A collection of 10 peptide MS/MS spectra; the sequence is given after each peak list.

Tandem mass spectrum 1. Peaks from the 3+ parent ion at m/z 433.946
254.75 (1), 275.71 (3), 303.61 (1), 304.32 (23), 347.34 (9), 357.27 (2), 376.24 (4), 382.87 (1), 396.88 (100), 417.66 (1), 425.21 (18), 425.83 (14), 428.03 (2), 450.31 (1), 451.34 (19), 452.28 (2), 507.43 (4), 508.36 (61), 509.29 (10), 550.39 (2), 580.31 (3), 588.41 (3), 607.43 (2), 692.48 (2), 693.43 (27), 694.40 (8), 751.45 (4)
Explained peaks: 451.34 [y1 +K[TMTpro]], 508.36 [y2 +G], 607.43 [y3 +V], 304.32 [y3(2+)], 376.24 [b1 +[TMTpro]-A], 580.31 [b3 +FG], 693.43 [b4 +L], 347.34 [b4(2+)], 396.88 [b5(2+) +V], 425.21 [b6(2+) +G], 452.28 [y1 isotope], 509.29 [y2 isotope], 694.40 [b4 isotope]
What it could be:
- [TMTpro]-AFGLVGK[TMTpro] - very high
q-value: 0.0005
Residues whose order the peaks leave open: F2-G3

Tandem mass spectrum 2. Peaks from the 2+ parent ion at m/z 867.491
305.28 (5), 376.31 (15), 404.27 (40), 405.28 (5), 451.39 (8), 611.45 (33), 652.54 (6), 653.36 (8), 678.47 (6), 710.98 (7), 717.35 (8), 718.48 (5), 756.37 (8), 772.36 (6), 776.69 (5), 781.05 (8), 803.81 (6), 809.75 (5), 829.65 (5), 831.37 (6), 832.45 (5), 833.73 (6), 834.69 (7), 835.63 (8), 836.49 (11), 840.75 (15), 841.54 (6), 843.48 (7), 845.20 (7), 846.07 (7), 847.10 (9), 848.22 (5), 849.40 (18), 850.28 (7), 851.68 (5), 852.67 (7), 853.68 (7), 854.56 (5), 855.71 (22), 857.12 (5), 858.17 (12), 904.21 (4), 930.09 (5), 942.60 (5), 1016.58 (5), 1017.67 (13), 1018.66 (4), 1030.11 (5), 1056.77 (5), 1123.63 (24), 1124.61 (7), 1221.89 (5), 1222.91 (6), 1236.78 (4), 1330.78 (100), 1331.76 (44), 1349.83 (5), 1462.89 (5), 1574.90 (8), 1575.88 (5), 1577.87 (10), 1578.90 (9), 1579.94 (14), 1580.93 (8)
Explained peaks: 611.45 [y5], 1017.67 [y9], 1330.78 [y12 +PSE], 404.27 [b1 +[TMTpro]-V], 717.35 [b4 +PSE], 1123.63 [b8], 1236.78 [b9 +I], 1349.83 [b10 +I], 1462.89 [b11 +L], 942.60 [y8-H2O], 756.37 [b5-H2O], 376.31 [a1], 405.28 [b1 isotope], 718.48 [b4 isotope], 1018.66 [y9 isotope], 1124.61 [b8 isotope], 1331.76 [y12 isotope]
What it could be:
- [TMTpro]-VPSEGAYDIILPR - very high
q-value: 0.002
Residues whose order the peaks leave open: P2-E4, G5-D8, P12-R13

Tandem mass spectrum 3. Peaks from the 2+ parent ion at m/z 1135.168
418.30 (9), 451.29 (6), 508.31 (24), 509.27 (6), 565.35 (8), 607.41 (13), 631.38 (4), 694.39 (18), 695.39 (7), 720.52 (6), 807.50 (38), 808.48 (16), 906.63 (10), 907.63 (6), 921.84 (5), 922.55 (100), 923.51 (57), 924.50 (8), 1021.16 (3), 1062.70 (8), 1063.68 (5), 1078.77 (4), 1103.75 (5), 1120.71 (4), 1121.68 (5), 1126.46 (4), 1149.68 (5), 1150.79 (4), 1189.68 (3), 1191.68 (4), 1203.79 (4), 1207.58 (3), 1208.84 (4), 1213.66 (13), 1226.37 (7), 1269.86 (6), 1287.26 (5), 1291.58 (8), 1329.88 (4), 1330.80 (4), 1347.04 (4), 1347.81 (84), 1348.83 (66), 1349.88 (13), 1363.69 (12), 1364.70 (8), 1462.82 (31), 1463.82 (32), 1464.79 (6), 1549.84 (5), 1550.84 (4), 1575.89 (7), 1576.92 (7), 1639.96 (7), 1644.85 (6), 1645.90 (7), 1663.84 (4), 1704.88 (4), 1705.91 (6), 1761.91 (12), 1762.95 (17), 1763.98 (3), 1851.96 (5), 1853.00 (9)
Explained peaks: 451.29 [y1 +K[TMTpro]], 508.31 [y2 +G], 607.41 [y3 +V], 720.52 [y4 +L], 906.63 [y6 +VS], 1062.70 [y8 +GV], 1149.68 [y9 +S], 1347.81 [y11 +PT], 1462.82 [y12 +D], 1575.89 [y13 +I], 1704.88 [y14 +E], 1851.96 [y15 +F], 418.30 [b1 +[TMTpro]-L], 565.35 [b2 +F], 694.39 [b3 +E], 922.55 [b5 +ID], 1120.71 [b7 +PT], 1207.58 [b8 +S], 1363.69 [b10 +GV], 1549.84 [b12 +VS], 1761.91 [b14 +LV], 1329.88 [y11-H2O], 1189.68 [b8-H2O], 1644.85 [b13-H2O], 1645.90 [b13-NH3], 807.50 [y5 or b4], 509.27 [y2 isotope], 695.39 [b3 isotope], 907.63 [y6 isotope], 923.51 [b5 isotope], 1063.68 [y8 isotope], 1348.83 [y11 isotope], 1364.70 [b10 isotope], 1463.82 [y12 isotope], 1550.84 [b12 isotope], 1576.92 [y13 isotope]
What it could be:
- [TMTpro]-LFEIDPTSGVVSLVGK[TMTpro] - very high
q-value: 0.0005
Residues whose order the peaks leave open: P6-T7, G9-V10, V11-S12

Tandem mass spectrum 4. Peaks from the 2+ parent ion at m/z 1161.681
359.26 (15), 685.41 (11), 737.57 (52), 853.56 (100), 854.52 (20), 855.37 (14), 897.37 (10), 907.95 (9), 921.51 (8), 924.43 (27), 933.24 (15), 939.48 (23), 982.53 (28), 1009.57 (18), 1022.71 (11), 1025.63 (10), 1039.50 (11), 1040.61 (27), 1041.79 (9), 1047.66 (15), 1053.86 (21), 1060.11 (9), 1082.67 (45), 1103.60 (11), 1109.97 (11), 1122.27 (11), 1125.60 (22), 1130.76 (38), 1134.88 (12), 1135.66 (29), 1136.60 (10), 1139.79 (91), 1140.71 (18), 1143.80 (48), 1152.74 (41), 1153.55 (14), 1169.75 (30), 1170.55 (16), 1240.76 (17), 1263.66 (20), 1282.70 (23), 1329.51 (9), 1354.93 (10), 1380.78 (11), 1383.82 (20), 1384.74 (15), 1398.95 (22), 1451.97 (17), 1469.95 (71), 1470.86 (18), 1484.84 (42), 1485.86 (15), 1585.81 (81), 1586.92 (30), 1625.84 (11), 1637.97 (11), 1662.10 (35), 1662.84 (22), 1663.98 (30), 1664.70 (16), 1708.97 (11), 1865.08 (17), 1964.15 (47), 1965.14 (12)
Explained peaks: 359.26 [y3 +PSR], 685.41 [y7], 853.56 [y9 +PA], 924.43 [y10 +A], 1025.63 [y11 +T], 1082.67 [y12 +G], 1169.75 [y13 +S], 1282.70 [y14 +L], 1383.82 [y15 +T], 1484.84 [y16 +T], 1585.81 [y17 +T], 737.57 [b1 +[TMTpro]-K[TMTpro]], 1040.61 [b4 +TTT], 1240.76 [b6 +LS], 1398.95 [b8 +GT], 1469.95 [b9 +A], 1637.97 [b11 +PA], 1708.97 [b12 +A], 1865.08 [b14 +GV], 933.24 [b14(2+)], 1964.15 [b15 +V], 1022.71 [b4-H2O], 1135.66 [b5-H2O], 1380.78 [b8-H2O], 1451.97 [b9-H2O], 1152.74 [precursor-H2O(2+)], 854.52 [y9 isotope], 1041.79 [b4 isotope], 1136.60 [b5-H2O isotope], 1384.74 [y15 isotope], 1470.86 [b9 isotope], 1485.86 [y16 isotope], 1586.92 [y17 isotope], 1965.14 [b15 isotope]
What it could be:
- [TMTpro]-K[TMTpro]TTTLSGTAPAAGVVPSR - very high
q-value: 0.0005
Residues whose order the peaks leave open: P10-A11, G13-V14, P16-R18

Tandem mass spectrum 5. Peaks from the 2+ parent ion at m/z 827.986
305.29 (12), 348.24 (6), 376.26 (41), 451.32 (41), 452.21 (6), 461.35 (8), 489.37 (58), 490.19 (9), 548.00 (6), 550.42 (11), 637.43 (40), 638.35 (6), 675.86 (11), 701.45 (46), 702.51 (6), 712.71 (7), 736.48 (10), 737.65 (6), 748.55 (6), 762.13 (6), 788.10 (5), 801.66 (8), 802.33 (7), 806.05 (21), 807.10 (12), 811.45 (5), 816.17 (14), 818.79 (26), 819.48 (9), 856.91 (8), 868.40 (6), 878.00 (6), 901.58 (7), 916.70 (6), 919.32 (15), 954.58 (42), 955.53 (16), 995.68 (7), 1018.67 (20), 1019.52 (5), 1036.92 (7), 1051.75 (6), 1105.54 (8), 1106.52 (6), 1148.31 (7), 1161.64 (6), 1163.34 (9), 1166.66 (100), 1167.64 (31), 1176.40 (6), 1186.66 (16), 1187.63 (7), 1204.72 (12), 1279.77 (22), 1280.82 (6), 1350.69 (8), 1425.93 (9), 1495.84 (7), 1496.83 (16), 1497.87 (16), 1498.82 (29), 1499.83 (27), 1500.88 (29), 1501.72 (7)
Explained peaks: 451.32 [y1 +K[TMTpro]], 550.42 [y2 +V], 637.43 [y3 +S], 736.48 [y4 +V], 954.58 [y6 +SM], 1166.66 [y8 +PD], 1279.77 [y9 +L], 376.26 [b1 +[TMTpro]-A], 489.37 [b2 +L], 701.45 [b4 +PD], 1018.67 [b7 +SMV], 1105.54 [b8 +S], 1204.72 [b9 +V], 1051.75 [y7-H2O], 901.58 [b6-H2O], 1186.66 [b9-H2O], 348.24 [a1], 461.35 [a2], 818.79 [precursor-H2O(2+)], 452.21 [y1 isotope], 490.19 [b2 isotope], 638.35 [y3 isotope], 702.51 [b4 isotope], 737.65 [y4 isotope], 955.53 [y6 isotope], 1019.52 [b7 isotope], 1106.52 [b8 isotope], 1167.64 [y8 isotope], 1187.63 [b9-H2O isotope], 1280.82 [y9 isotope]
What it could be:
- [TMTpro]-ALPDSMVSVK[TMTpro] - very high
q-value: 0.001
Residues whose order the peaks leave open: P3-D4, S5-M6

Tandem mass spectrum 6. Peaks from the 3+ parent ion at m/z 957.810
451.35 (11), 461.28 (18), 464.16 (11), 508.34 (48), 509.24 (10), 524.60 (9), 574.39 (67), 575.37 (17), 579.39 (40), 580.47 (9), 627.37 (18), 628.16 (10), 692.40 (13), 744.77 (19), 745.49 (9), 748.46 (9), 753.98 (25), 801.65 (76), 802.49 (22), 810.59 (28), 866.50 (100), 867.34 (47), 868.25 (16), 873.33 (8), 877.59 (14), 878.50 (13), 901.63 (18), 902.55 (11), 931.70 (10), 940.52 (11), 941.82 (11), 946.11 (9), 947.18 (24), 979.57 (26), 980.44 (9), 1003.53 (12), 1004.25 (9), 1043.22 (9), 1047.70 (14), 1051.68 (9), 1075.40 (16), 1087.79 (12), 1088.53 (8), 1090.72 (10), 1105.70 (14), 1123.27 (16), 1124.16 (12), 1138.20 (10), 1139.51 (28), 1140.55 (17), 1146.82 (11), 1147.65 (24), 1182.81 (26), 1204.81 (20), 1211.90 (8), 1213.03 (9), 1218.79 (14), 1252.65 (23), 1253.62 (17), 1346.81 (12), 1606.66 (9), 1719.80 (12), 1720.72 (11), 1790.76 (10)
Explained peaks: 464.16 [y3 +C[Carbamidomethyl]ER], 627.37 [y4 +Y], 866.50 [y7 +PAA], 979.57 [y8 +L], 1139.51 [y9 +C[Carbamidomethyl]], 1252.65 [y10 +L], 748.46 [b4], 877.59 [b5 +E], 1047.70 [b7 +GL], 753.98 [b11(2+)], 810.59 [b12(2+) +I], 947.18 [b14(2+) +LC[Carbamidomethyl]], 1003.53 [b15(2+) +L], 1087.79 [b17(2+) +PA], 1123.27 [b18(2+) +A], 1204.81 [b19(2+) +Y], 801.65 [b12-H2O(2+)], 1043.22 [b16-H2O(2+)], 867.34 [y7 isotope], 980.44 [y8 isotope], 1140.55 [y9 isotope], 1253.62 [y10 isotope]
What it could be:
- [TMTpro]-ALQMEGLQEDSILC[Carbamidomethyl]LPAAYC[Carbamidomethyl]ER - high
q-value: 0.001
Residues whose order the peaks leave open: A1-M4, G6-L7, Q8-S11, P16-A17, C20-R22

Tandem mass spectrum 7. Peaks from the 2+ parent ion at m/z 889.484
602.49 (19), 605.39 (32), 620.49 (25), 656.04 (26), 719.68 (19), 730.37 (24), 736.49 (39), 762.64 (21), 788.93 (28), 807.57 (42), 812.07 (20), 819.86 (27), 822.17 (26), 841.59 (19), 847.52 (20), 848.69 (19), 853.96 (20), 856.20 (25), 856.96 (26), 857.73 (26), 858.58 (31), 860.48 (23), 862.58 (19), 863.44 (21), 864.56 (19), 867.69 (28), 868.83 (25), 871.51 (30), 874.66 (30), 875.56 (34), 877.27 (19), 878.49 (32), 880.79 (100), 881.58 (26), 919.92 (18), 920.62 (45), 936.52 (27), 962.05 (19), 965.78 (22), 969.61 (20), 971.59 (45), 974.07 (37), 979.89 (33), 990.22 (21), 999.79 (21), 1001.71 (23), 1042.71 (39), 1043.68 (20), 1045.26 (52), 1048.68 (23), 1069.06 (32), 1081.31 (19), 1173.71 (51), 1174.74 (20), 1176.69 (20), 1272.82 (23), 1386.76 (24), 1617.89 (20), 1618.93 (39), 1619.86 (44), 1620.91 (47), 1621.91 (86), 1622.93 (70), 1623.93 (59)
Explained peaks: 602.49 [y5], 730.37 [y6 +Q], 858.58 [y7 +Q], 971.59 [y8 +L], 1042.71 [y9 +A], 1173.71 [y10 +M], 1272.82 [y11 +V], 1386.76 [y12 +N], 605.39 [b3 +[TMTpro]-SNV], 736.49 [b4 +M], 807.57 [b5 +A], 920.62 [b6 +L], 1048.68 [b7 +Q], 1176.69 [b8 +Q], 880.79 [precursor-H2O(2+)], 1043.68 [y9 isotope], 1174.74 [y10 isotope]
What it could be:
- [TMTpro]-SNVMALQQGIQER - very high
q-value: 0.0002
Residues whose order the peaks leave open: G9-R13

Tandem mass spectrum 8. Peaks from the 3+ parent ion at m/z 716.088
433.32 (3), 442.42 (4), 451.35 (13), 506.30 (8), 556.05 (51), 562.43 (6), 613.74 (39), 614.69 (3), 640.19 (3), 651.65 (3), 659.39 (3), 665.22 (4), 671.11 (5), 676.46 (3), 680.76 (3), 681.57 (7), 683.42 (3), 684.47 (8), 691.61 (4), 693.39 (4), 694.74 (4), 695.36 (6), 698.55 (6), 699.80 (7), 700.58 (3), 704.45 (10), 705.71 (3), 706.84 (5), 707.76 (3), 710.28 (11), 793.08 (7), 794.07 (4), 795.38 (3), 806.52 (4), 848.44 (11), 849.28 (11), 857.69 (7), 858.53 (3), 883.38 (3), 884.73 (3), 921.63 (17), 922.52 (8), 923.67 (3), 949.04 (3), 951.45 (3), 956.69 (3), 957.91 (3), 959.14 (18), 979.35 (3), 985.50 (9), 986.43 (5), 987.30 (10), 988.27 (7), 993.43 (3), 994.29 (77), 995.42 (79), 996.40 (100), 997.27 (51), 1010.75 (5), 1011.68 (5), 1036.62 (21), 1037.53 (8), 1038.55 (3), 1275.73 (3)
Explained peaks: 451.35 [y1 +K[TMTpro]], 1011.68 [y3 +QK[TMTpro]], 556.05 [y4(2+) +V], 613.74 [y5(2+) +D], 671.11 [y6(2+) +D], 793.08 [y8(2+) +ML], 857.69 [y9(2+) +E], 562.43 [b2 +[TMTpro]-QE], 693.39 [b3 +M], 806.52 [b4 +L], 921.63 [b5 +D], 1036.62 [b6 +D], 676.46 [b3-NH3], 848.44 [b9(2+) or y9-H2O(2+)], 710.28 [precursor-H2O(3+)], 922.52 [b5 isotope], 1037.53 [b6 isotope]
What it could be:
- [TMTpro]-QEMLDDVQK[TMTpro]K[TMTpro] - very high
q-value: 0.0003
Residues whose order the peaks leave open: Q8-K9

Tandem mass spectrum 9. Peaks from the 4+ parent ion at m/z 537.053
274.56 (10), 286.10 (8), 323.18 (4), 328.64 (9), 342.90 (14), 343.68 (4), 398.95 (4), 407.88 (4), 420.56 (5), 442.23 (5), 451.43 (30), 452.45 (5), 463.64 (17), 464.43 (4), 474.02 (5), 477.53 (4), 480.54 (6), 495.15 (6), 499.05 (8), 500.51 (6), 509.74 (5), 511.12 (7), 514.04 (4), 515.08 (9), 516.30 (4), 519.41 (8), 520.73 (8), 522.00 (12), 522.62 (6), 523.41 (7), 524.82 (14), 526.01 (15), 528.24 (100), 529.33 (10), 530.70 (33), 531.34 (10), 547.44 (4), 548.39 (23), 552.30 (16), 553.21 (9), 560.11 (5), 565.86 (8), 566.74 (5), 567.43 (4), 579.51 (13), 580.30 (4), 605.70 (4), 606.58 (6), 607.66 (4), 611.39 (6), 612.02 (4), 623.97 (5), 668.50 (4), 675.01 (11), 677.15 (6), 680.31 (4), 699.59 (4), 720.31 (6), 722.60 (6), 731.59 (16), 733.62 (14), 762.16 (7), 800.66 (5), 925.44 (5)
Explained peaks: 451.43 [y1 +K[TMTpro]], 552.30 [y2 +T], 680.31 [y3 +Q], 531.34 [y6(2+) +HMI], 675.01 [y9(2+) +EAS], 731.59 [y10(2+) +L], 442.23 [b1 +[TMTpro]-H], 342.90 [b3(2+) +EI], 463.64 [b5(2+) +LE], 611.39 [b8(2+) +ASH], 733.62 [b10(2+) +MI], 526.01 [y11(3+) or b11-H2O(3+)], 565.86 [b12(3+) or y7-H2O(2+)], 452.45 [y1 isotope]
What it could be:
- [TMTpro]-HEILEASHMIQTK[TMTpro] - very high
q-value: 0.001
Residues whose order the peaks leave open: E2-I3, A6-S7, M9-I10

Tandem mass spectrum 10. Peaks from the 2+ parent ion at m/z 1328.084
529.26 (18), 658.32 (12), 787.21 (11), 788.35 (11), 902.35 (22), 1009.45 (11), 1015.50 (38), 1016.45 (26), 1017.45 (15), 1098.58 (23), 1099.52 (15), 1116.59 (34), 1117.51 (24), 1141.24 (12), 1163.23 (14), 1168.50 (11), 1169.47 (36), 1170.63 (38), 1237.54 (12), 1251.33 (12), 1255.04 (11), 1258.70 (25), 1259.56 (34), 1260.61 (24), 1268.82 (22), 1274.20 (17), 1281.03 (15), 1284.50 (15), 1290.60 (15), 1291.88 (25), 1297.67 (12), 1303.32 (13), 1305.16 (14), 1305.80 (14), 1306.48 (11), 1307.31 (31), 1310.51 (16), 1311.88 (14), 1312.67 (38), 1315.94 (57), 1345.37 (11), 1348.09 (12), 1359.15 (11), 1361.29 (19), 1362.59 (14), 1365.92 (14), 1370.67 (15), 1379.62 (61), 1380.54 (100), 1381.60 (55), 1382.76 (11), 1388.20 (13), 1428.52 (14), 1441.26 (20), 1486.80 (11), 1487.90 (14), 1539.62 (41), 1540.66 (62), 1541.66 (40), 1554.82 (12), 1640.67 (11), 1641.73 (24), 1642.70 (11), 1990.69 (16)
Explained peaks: 1009.45 [y8], 1169.47 [y9 +C[Carbamidomethyl]], 1379.62 [y11 +PI], 1539.62 [y12 +C[Carbamidomethyl]], 1640.67 [y13 +T], 529.26 [b4], 658.32 [b5 +E], 787.21 [b6 +E], 902.35 [b7 +D], 1015.50 [b8 +L], 1116.59 [b9 +T], 1486.80 [b12 +C[Carbamidomethyl]PI], 1362.59 [y11-NH3], 1098.58 [b9-H2O], 1016.45 [b8 isotope], 1099.52 [b9-H2O isotope], 1117.51 [b9 isotope]
What it could be:
- [Acetyl]-MELLEEDLTC[Carbamidomethyl]PIC[Carbamidomethyl]C[Carbamidomethyl]SLFDDPR - high
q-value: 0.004
Residues whose order the peaks leave open: M1-L4, P11-I12, C14-R21

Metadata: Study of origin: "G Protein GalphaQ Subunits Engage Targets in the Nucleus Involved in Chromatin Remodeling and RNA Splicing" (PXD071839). Sample origin: Homo sapiens. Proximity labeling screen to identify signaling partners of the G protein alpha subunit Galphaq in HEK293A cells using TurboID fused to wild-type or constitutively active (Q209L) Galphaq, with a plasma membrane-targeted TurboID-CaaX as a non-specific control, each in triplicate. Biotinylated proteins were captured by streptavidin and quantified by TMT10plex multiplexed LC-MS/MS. Experimental condition: strain: HEK293A; material: cells; extract: streptavidin pulldown of biotinylated proteins; multiplexed conditions: Galphaq(Q209L)-TurboID, Galphaq(wild type)-TurboID, TurboID-CaaX control. Digest: trypsin. For these measurements the instrument was Orbitrap Fusion and fragmentation was done by CID. Expect fragment mass errors of up to 0.5 m/z.